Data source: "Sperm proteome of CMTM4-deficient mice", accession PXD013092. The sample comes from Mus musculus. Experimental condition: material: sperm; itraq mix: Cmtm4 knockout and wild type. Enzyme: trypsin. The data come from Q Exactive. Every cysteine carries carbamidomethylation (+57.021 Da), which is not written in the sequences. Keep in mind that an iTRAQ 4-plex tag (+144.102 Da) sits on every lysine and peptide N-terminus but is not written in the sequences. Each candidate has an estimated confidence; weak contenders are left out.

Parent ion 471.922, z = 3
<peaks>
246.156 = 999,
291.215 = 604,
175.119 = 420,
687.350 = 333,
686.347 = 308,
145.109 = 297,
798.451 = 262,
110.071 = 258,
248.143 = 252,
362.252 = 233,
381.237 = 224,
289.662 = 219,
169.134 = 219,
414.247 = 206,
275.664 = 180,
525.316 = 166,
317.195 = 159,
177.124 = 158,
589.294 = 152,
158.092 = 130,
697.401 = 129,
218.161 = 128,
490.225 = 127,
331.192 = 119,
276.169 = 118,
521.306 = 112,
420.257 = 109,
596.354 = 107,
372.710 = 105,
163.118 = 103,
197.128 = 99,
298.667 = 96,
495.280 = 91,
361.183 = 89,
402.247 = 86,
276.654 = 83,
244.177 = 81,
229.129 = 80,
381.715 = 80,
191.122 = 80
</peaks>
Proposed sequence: DKETMTEK
Certainty: 90%
Runners-up: none in contention
Modifications: only the fixed ones | Formula: C51[13C]9H104N13[15N]3O20S | Monoisotopic mass: 1412.7547 Da | Share of listed intensity explained: 19% | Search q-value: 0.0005 | Species: Mus musculus | Neutral mass: 1412.744 Da | Stretches of unproven order: D1-E3
Interpreted peaks:
<peaks>
246.156 = 999 unknown,
291.215 = 604 y1,
175.119 = 420 unknown,
687.350 = 333 unknown,
686.347 = 308 unknown,
145.109 = 297 tag ion,
798.451 = 262 unknown,
110.071 = 258 unknown,
248.143 = 252 unknown,
362.252 = 233 unknown,
381.237 = 224 unknown,
289.662 = 219 unknown,
169.134 = 219 unknown,
414.247 = 206 unknown,
275.664 = 180 unknown,
525.316 = 166 unknown,
317.195 = 159 unknown,
177.124 = 158 unknown,
589.294 = 152 unknown,
158.092 = 130 unknown,
697.401 = 129 unknown,
218.161 = 128 unknown,
490.225 = 127 unknown,
331.192 = 119 b3^2,
276.169 = 118 unknown,
521.306 = 112 y3,
420.257 = 109 y2,
596.354 = 107 unknown,
372.710 = 105 b4-H2O^2,
163.118 = 103 unknown,
197.128 = 99 unknown,
298.667 = 96 unknown,
495.280 = 91 unknown,
361.183 = 89 unknown,
402.247 = 86 y2-H2O,
276.654 = 83 unknown,
244.177 = 81 unknown,
229.129 = 80 unknown,
381.715 = 80 b4^2,
191.122 = 80 unknown
</peaks>